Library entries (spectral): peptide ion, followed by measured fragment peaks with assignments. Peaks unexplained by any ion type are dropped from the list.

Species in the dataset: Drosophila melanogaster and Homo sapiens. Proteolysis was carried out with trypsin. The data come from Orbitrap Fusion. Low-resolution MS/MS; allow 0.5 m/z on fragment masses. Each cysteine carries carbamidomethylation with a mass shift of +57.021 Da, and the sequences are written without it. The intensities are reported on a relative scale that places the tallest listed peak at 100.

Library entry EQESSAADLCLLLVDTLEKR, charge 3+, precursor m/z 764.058
(1200.70,13%) = y10 13C
(1199.58,19%) = y10
(1087.55,28%) = y9 13C
(1086.54,36%) = y9
(1017.23,43%) = y18++
(973.48,65%) = y8
(952.95,53%) = y17++
(909.10,55%) = y16++
(865.58,67%) = y15++
(861.35,33%) = y7 13C
(860.38,53%) = y7
(830.11,52%) = y14++
(794.58,38%) = y13++
(761.34,47%) = y6
(737.04,28%) = y12++
(680.46,16%) = y11++
(647.34,16%) = y5 13C
(646.30,34%) = y5
(545.24,14%) = y4
(487.40,14%) = y8++
(432.23,16%) = y3
(369.12,44%) = b3-H2O
(303.20,18%) = y2
(258.08,35%) = b2
(240.10,100%) = b2-H2O
(175.16,19%) = y1
P(correct): 0.99

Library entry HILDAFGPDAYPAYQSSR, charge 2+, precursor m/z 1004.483
(1042.31,42%) = y9
(995.30,71%) = precursor-H2O++
(972.61,47%) = y8 13C
(971.53,79%) = y8
(808.18,71%) = y7
(711.19,34%) = y6
(697.28,45%) = b6
(550.18,52%) = b5
(479.26,34%) = b4
(460.13,33%) = y4-NH3
(349.19,31%) = y3
(346.06,39%) = b3-H2O
(251.06,98%) = b2
(243.99,30%) = y2-H2O
(223.16,100%) = a2
(175.12,42%) = y1
(136.06,57%) = immonium Y
P(correct): 0.99